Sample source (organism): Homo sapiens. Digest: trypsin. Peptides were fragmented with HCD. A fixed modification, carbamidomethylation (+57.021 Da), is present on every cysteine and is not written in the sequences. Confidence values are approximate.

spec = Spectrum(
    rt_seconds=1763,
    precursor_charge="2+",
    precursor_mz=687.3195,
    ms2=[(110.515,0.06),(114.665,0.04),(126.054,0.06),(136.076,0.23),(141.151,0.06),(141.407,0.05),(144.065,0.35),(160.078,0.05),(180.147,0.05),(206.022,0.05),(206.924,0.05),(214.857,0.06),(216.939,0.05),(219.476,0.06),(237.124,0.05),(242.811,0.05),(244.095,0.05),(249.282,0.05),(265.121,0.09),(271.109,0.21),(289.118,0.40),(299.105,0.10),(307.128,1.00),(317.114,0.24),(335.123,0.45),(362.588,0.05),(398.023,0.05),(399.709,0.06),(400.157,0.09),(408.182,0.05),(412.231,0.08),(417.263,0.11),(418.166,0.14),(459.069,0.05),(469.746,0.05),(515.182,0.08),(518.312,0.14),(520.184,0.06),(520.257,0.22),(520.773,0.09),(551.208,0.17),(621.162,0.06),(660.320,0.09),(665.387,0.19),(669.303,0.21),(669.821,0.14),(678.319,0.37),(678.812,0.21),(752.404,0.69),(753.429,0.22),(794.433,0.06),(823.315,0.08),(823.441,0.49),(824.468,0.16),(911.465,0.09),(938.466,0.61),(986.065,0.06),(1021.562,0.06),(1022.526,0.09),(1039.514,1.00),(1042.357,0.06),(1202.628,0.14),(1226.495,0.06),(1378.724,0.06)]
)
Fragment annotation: imm(Y) 136.08, a1+ 144.07, a2+ 307.13, b2-H2O+ 317.11, b2+ 335.12, a3+ 408.18, y7++ 412.23, y3+ 417.26, b3-H2O+ 418.17, y8++ 469.75, y4+ 518.31, y9++ 520.26, b4+ 551.21, precursor-H2O++ 678.32, precursor-NH3++ 678.81, y6+ 752.40, y7+ 823.44, y8+ 938.47, y9+ 1039.51
Peptide call: (+42.01)-EYTDASFTNRK
Reliability: confident, 99%
Lower-ranked matches: none in contention
Mods: acetylation on the N-terminus; Calculated mass: 1372.6259 Da; Explained intensity: 62%; Bonds covered: 6 of 10; Species: Homo sapiens